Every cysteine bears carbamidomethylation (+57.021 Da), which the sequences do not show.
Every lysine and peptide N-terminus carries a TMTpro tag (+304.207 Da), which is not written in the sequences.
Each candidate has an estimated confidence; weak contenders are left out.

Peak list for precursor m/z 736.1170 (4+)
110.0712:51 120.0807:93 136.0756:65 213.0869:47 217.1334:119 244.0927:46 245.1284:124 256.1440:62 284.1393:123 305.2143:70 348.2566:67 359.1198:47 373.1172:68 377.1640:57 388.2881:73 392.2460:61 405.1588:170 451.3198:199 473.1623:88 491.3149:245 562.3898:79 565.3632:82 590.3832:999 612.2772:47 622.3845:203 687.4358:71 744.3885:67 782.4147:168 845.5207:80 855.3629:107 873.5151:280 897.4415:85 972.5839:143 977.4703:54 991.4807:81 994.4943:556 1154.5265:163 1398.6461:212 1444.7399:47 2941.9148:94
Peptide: SVVPWVNDQDVPFCPDCGNK
Certainty: 0.99
Modified residues: only the fixed ones
Share of listed intensity explained: 88%
Cleavages seen: 15 of 19
Source protein: Rabenosyn, RAB effector (Rbsn, D3ZL11)
Observed mass: 2940.439 Da
Fragment ions:
b3 590.3832
y6 994.4943
b5 873.5151
b2 491.3149
y9 1398.6461
y3 622.3845
y1 451.3198
int PFC 405.1588
y4 782.4147
y7 1154.5265
b6 972.5839
int PF 245.1284
int PW 284.1393
int PF-CO 217.1334
imm F 120.0807
int NDQD 473.1623
y5 897.4415
y2 565.3632
a5 845.5207
a3 562.3898
b4 687.4358
tag ion 305.2143
int CPD 373.1172
int PW-CO 256.1440
b1 392.2460
y6-NH3 977.4703
int DQD 359.1198
int PWVND 612.2772
int PD 213.0869
b10 1444.7399
int DQ 244.0927

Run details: This sample is of Rattus norvegicus origin. Proteins were proteolysed with trypsin. For these measurements the instrument was Q Exactive HF.